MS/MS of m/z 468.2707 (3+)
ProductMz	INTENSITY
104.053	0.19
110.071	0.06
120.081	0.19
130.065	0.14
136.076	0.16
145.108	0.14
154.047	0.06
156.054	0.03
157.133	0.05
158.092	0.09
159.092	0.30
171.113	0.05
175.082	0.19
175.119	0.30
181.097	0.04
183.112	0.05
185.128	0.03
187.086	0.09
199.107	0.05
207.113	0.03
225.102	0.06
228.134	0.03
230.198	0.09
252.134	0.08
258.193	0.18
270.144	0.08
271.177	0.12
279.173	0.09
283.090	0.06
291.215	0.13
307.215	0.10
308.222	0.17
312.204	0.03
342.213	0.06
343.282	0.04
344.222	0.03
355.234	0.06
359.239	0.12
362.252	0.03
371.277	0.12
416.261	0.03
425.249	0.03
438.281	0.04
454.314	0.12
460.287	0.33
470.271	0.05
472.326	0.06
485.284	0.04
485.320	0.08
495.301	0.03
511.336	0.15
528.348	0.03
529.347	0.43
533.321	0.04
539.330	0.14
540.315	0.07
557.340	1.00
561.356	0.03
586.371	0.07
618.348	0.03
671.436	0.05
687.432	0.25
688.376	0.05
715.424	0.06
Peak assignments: y1 +R = 175.12, y3 +AI = 359.24, y4 +T = 460.29, y5 +P = 557.34, y5^2 = 279.17, y6 +M = 688.38, b1 +[+144.1021]-L = 258.19, b2 +L = 371.28, b3 +T = 472.33, b4 +G = 529.35, b5 +W = 715.42, y1-NH3 = 158.09, y2-NH3 = 271.18, y3-NH3 = 342.21, y5-H2O = 539.33, y5-NH3 = 540.32, b3-H2O = 454.31, b4-H2O = 511.34, a1 = 230.20, a2 = 343.28, a5 = 687.43, internal AI-CO = 157.13, internal PT-CO = 171.11, internal PT-H2O = 181.10, internal AI = 185.13, internal PT = 199.11, internal PTA-H2O = 252.13, internal PTA = 270.14, imm M = 104.05, imm W = 159.09, cleaved tag = 145.11
Best match: [+144.1021]-LLTGWMPTAIR
Posterior probability: 0.99
Competing matches: none in contention
Calculated mass: 1401.7924 Da | Precursor error: -1.5 ppm | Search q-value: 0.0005

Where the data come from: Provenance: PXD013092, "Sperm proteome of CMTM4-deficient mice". The sample was taken from Mus musculus. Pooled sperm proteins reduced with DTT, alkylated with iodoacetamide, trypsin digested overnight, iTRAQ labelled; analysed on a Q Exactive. Sample conditions: material: sperm; itraq mix: Cmtm4 knockout and wild type. Enzymatic digestion was performed using trypsin. The spectra were recorded on Q Exactive.